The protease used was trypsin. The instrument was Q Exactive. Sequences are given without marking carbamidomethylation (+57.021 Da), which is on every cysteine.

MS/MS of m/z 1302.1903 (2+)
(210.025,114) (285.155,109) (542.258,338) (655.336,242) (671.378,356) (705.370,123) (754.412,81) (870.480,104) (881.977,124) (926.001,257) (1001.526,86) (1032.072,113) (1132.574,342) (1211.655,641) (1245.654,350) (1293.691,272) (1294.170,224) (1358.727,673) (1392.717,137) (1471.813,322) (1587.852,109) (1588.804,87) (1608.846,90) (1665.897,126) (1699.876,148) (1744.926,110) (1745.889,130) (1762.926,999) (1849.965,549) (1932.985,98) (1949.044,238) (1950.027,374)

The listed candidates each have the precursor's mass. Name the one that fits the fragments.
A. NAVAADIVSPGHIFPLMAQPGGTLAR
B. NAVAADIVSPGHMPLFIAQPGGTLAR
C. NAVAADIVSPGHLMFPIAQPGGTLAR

Selected: A, NAVAADIVSPGHIFPLMAQPGGTLAR. Matched b and y ions per candidate: 20 for A, 15 for B and 17 for C.

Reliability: 99%
Assignments:
671.378 → y7
870.480 → y9
1001.526 → y10
1211.655 → y12
1358.727 → y13
1471.813 → y14
1608.846 → y15
1665.897 → y16
1762.926 → y17
881.977 → y17++
1849.965 → y18
1949.044 → y19
285.155 → b3
542.258 → b6
655.336 → b7
754.412 → b8
1132.574 → b12
1245.654 → b13
1392.717 → b14
1932.985 → b19
1744.926 → y17-H2O
1745.889 → y17-NH3
1293.691 → parent-NH3++